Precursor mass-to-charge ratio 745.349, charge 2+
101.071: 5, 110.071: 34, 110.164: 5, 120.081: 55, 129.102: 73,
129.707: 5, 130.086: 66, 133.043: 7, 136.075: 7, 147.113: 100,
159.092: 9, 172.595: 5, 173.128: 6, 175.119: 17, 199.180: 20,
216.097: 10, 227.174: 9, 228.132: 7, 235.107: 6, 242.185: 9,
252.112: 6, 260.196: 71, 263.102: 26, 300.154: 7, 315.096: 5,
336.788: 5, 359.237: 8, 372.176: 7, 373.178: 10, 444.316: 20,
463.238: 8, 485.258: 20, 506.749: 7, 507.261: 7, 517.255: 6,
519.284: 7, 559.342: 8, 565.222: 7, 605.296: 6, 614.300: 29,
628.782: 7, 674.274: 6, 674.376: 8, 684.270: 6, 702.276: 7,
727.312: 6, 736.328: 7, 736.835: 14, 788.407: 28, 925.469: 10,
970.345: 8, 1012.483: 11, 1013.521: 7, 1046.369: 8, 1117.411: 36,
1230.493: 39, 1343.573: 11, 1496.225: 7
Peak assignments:
Imm-H	110.071
Imm-F	120.081
y1-H2O	129.102
y1-NH3	130.086
y1	147.113
int(LL-CO)	199.180
int(TN)	216.097
int(LL)	227.174
a2	235.107
y2-H2O	242.185
y2	260.196
b2	263.102
int(DAL)	300.154
y4	444.316
y8(2+)	463.238
y9(2+)	506.749
y5	559.342
b5	565.222
y11-H2O(2+)	605.296
y11(2+)	614.300
y6	674.376
b6-H2O	684.270
b6	702.276
precursor-NH3(2+)	736.835
y7	788.407
y8	925.469
b9	1046.369
b10	1117.411
b11	1230.493
b12	1343.573
Rank 1: FDTNSHNDDALLK
Probability: 99%
PTMs: none
Formula: C63H96N18O24
Calculated monoisotopic mass: 1488.6845 Da
Matched intensity: 78%
Backbone bonds with an ion: 10 of 12
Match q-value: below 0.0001
Species: Homo sapiens
Stretches of unproven order: F1-D2, T3-N4

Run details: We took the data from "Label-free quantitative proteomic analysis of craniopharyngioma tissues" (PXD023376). The sample was obtained from Homo sapiens. Frozen tumor tissue digested with trypsin; label-free nanoLC-MS/MS on Ultimate 3000 RSLC with EASY-Spray C18 50 cm column coupled to Q Exactive Plus, data-dependent top-15 HCD acquisition. Sample conditions: material: tumor tissue; clinical group: adamantinomatous craniopharyngioma. Enzymatic digestion was performed using trypsin. The peptide ions were fragmented by HCD; the mass spectrometer was Q Exactive Plus.